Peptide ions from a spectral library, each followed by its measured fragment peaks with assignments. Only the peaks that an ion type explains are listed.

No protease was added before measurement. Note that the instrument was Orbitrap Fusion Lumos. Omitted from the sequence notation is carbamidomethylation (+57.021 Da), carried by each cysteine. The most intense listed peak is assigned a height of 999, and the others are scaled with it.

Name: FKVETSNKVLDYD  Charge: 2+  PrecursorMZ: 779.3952
[1557.773, 999] precursor
[1424.733, 227] b_12
[1410.703, 229] y_12
[1396.749, 125] a_12
[1282.611, 761] y_11
[1264.591, 58] y_11-H2O
[1261.669, 430] b_11
[1183.543, 326] y_10
[1165.534, 69] y_10-H2O
[1146.649, 347] b_10
[1054.503, 254] y_9
[1033.567, 208] b_9
[1016.543, 40] b_9-NH3
[1015.556, 65] b_9-H2O
[953.452, 122] y_8
[934.495, 109] b_8
[866.425, 59] y_7
[770.882, 97] precursor-NH3²⁺
[770.386, 45] precursor-H2O²⁺
[752.376, 32] y_6
[692.363, 35] b_6
[605.326, 28] b_5
[525.218, 49] y_4
[517.284, 54] b_9²⁺
[504.281, 61] b_4
[412.134, 29] y_3
[392.179, 35] internal-LDY
[375.237, 212] b_3
[357.228, 37] b_3-H2O
[297.107, 191] y_2
[279.096, 108] y_2-H2O
[276.170, 377] b_2
[259.142, 32] b_2-NH3
[229.117, 39] internal-VE
[136.075, 150] imm. Y
[120.081, 79] imm. F
Chance of being right: 99%

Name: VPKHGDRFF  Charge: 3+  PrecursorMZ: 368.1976
[1003.507, 104] y_8
[906.454, 155] y_7
[778.361, 999] y_6
[761.334, 31] y_6-NH3
[641.302, 351] y_5
[584.282, 23] y_4
[469.254, 63] y_3
[466.214, 16] internal-HGDR
[329.156, 13] internal-GDR
[226.154, 71] internal-PK
[120.081, 47] imm. F
[110.071, 84] imm. H
Chance of being right: 99%

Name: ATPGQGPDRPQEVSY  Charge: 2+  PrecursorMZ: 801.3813
[1530.726, 44] y_14
[1429.666, 999] y_13
[1411.643, 78] y_13-H2O
[1332.613, 53] y_12
[1275.593, 28] y_11
[1258.571, 10] y_11-NH3
[1234.573, 31] b_12
[1147.532, 202] y_10
[1090.512, 103] y_9
[880.428, 15] b_9
[878.430, 46] y_7
[722.334, 14] y_6
[706.827, 28] y_13-NH3²⁺
[658.319, 13] b_13-H2O²⁺
[617.793, 11] b_12²⁺
[552.239, 19] internal-PGQGPD
[340.160, 14] internal-PGQG
[283.139, 55] internal-PGQ
[269.112, 64] y_2
[182.080, 22] y_1
[173.091, 16] b_2
[155.080, 10] b_2-H2O
[145.096, 22] a_2
Chance of being right: 99%

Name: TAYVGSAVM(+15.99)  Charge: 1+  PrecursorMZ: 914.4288
[632.301, 151] b_7-H2O
[579.277, 108] b_6
[561.267, 172] b_6-H2O
[480.209, 159] y_5
[474.231, 97] b_5-H2O
[462.199, 154] y_5-H2O
[416.211, 88] y_5-CH4SO
[407.191, 62] internal-YVGS
[336.154, 999] b_3
[334.175, 77] internal-AYV
[320.159, 105] internal-YVG
[315.165, 498] internal-VGSA
[265.121, 773] y_2
[263.137, 167] internal-YV
[258.143, 77] internal-SAV
[235.143, 253] internal-YV-CO
[235.107, 112] internal-AY
[216.097, 190] internal-GSA
[201.122, 146] y_2-CH4SO
[198.087, 295] internal-GSA-H2O
[173.092, 222] b_2
[166.053, 790] y_1
[136.075, 984] imm. Y
Chance of being right: 99%

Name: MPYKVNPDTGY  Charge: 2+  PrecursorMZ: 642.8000
[1153.544, 999] y_10
[1135.543, 52] y_10-H2O
[1103.506, 99] b_10
[1056.499, 337] y_9
[1046.492, 244] b_9
[945.444, 219] b_8
[893.435, 91] y_8
[733.367, 286] b_6
[666.270, 89] y_6
[633.794, 49] precursor-H2O²⁺
[619.325, 74] b_5
[602.326, 116] internal-PYKVN
[601.314, 63] b_5-H2O
[568.273, 99] y_10-H2O²⁺
[552.227, 244] y_5
[534.214, 77] y_5-H2O
[523.752, 62] b_9²⁺
[520.256, 95] b_4
[488.285, 74] internal-PYKV
[473.225, 68] b_8²⁺
[392.161, 83] b_3
[389.216, 53] internal-PYK
[340.148, 63] y_3
[292.164, 47] internal-YK
[239.102, 280] y_2
[229.099, 60] b_2
[213.086, 75] internal-PD
[201.105, 74] a_2
[182.081, 266] y_1
[159.076, 49] internal-TG
[136.075, 296] imm. Y
[104.053, 253] imm. M
Chance of being right: 99%